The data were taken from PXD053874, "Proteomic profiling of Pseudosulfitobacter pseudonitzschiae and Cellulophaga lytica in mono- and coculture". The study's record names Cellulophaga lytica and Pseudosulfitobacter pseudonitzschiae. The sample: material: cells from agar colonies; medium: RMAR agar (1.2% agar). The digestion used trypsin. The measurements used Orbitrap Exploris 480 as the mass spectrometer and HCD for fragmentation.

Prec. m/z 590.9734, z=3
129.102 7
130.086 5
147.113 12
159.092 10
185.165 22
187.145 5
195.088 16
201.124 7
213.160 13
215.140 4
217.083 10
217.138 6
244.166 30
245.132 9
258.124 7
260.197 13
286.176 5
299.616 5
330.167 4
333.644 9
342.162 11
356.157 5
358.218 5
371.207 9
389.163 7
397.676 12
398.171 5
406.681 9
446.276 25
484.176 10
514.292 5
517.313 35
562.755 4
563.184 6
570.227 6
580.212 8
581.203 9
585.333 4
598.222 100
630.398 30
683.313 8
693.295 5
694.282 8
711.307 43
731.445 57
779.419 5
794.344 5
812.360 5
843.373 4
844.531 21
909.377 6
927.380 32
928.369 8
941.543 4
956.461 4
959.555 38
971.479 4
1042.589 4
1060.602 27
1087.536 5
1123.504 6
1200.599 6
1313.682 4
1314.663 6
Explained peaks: y1 (147.113), y2 (260.197), y3 (446.276), y4 (517.313), y5 (630.398), y6 (731.445), y7 (844.531), y8 (959.555), y9 (1060.602), b2 (195.088), b5 (484.176), b6 (598.222), b6^2 (299.616), b7 (711.307), b7^2 (356.157), b8 (812.360), b8^2 (406.681), b9 (927.380), y1-18 (129.102), y1-17 (130.086), y8-18 (941.543), y9-18 (1042.589), b6-18 (580.212), b7-18 (693.295), b7-17 (694.282), b8-18 (794.344), b8-18^2 (397.676), b8-17^2 (398.171), b9-18 (909.377), b11-18 (1123.504), a6 (570.227), a7 (683.313), IT-28 internal (187.145), IT internal (215.140), TD internal (217.083), AW internal (258.124), TIA internal (286.176), ITD internal (330.167), IAW internal (371.207), immonium W (159.092)
Top hit: GHSSDNITDLTIAWLK
Conf.: confident
Next best: none found
PTMs: none
Chemical formula: C78H123N21O26
Calculated monoisotopic mass: 1769.8948 Da
Error: +2.0 ppm
Share of listed intensity explained: 77%
Bonds covered: 12 of 15
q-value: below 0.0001
Species: Cellulophaga lytica
Observed mass: 1769.898 Da
Order taken from the database: G1-H2, S3-D5